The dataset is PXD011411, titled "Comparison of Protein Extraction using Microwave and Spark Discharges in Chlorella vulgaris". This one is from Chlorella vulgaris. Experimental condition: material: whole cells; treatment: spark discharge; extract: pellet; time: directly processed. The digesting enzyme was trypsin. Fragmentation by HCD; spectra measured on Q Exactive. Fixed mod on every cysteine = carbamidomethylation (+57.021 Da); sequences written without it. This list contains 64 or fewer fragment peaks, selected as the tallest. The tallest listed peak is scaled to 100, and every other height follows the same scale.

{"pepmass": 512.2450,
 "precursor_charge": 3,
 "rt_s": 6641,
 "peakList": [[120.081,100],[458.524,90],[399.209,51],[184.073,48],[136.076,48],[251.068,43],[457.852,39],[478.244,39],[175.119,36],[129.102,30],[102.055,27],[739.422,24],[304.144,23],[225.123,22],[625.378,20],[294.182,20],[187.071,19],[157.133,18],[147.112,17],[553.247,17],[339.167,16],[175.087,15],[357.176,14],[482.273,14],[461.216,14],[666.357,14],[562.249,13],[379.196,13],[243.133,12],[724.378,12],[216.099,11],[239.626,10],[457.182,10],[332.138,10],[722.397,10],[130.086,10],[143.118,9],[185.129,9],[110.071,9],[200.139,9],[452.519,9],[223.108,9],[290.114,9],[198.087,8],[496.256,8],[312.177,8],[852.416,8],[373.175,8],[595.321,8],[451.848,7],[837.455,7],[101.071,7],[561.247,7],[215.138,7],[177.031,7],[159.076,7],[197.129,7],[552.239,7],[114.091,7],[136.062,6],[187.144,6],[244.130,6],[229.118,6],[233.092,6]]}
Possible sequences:
* YSGVEFGEAVW(ox)FK, probability 75%
Measured neutral mass: 1533.713 Da
Fragment ions:
102.06 imm E
120.08 imm F
129.10 y1-H2O
130.09 y1-NH3
136.08 imm Y
147.11 y1
223.11 a2
233.09 b2-H2O
244.13 internal SGV
290.11 b3-H2O
294.18 y2
357.18 internal GEAV
478.24 y3-H2O
496.26 y3
595.32 y4
666.36 y5
852.42 y7